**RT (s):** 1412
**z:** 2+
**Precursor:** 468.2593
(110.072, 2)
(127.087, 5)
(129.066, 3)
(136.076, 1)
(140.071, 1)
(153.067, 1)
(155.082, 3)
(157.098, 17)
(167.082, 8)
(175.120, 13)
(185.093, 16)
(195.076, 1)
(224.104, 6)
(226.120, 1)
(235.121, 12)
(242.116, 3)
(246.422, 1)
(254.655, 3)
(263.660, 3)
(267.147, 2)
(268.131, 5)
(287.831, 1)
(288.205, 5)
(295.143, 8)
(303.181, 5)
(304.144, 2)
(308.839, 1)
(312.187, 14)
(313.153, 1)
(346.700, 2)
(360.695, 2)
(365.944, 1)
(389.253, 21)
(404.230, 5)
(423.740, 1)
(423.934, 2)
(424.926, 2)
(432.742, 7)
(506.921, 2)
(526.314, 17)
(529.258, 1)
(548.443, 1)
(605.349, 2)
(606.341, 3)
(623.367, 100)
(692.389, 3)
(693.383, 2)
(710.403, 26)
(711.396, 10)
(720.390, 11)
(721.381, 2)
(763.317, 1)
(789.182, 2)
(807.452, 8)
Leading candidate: AGPSPHTLR
Posterior probability: 0.99
Modifications: none | Bond coverage: 8 of 8 | Source protein: Rho GTPase-activating protein 17 (ARHGAP17, Q68EM7) | Observed mass: 934.504 Da
Annotated peaks:
- immonium H, 110.07
- internal-GP-CO, 127.09
- b(2), 129.07
- internal-GP, 155.08
- internal-PS-CO, 157.10
- internal-PS-H2O, 167.08
- y(1), 175.12
- internal-PS, 185.09
- internal-GPS-H2O, 224.10
- b(3), 226.12
- internal-PH, 235.12
- internal-GPS, 242.12
- y(4)-H2O 2+, 254.66
- y(4) 2+, 263.66
- y(2), 288.21
- b(4)-H2O, 295.14
- y(5)-H2O 2+, 303.18
- y(5) 2+, 312.19
- b(4), 313.15
- y(6)-H2O 2+, 346.70
- y(3), 389.25
- y(7) 2+, 404.23
- y(8)-H2O 2+, 423.74
- y(8) 2+, 432.74
- y(4), 526.31
- b(6)-H2O, 529.26
- y(5)-NH3, 606.34
- y(5), 623.37
- y(6)-H2O, 692.39
- y(6), 710.40
- y(7), 807.45

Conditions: The sample was sourced from Homo sapiens. The spectra were recorded with HCD fragmentation.